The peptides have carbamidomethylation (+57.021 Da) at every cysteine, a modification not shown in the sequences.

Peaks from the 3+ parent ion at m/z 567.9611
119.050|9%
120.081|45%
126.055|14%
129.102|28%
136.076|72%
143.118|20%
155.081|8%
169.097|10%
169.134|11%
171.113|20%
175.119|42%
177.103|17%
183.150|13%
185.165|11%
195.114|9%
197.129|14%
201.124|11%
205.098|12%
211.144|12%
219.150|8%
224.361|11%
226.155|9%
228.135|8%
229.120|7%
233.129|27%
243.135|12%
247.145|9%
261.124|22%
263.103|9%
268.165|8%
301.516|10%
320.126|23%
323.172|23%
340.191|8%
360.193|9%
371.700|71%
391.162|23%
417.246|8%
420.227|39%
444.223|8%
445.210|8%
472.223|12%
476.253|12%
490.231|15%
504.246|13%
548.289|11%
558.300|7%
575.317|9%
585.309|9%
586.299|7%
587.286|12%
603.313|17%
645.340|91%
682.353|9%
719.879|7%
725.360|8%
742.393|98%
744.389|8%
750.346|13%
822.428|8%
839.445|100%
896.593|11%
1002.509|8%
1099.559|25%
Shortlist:
1) VAGFDIPYPPPMLER: firm
Modified residues: none
Monoisotopic mass: 1700.8596 Da
Precursor mass error: +1.1 ppm
Share of listed intensity explained: 77%
Backbone bonds with an ion: 11 of 14
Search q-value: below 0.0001
Organism: Streptomyces peucetius
Precursor neutral mass: 1700.861 Da
Stretches of unproven order: V1-A2, F4-D5, L13-E14
Peak assignments: 120.081 immonium F, 136.076 immonium Y, 143.118 a2, 171.113 b2, 175.119 y1, 177.103 internal-GF-CO, 183.150 internal-IP-CO, 195.114 internal-PP, 201.124 internal-DI-CO, 205.098 internal-GF, 211.144 internal-IP, 228.135 b3, 229.120 internal-DI, 233.129 internal-PY-CO, 243.135 internal-LE, 261.124 internal-PY, 263.103 internal-FD, 320.126 internal-GFD, 323.172 y5 2+, 371.700 y6 2+, 391.162 internal-AGFD, 417.246 y3, 420.227 y7 2+, 472.223 b5-H2O, 490.231 b5, 548.289 y4, 575.317 a6, 585.309 b6-H2O, 603.313 b6, 645.340 y5, 682.353 b7-H2O, 725.360 y6-NH3, 742.393 y6, 839.445 y7, 1002.509 y8, 1099.559 y9

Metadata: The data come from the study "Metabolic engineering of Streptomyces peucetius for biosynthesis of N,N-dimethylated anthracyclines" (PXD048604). The sample originates from Streptomyces peucetius subsp. caesius. The enzyme used for digestion was trypsin. Mass spectrometer Q Exactive HF, fragmentation HCD.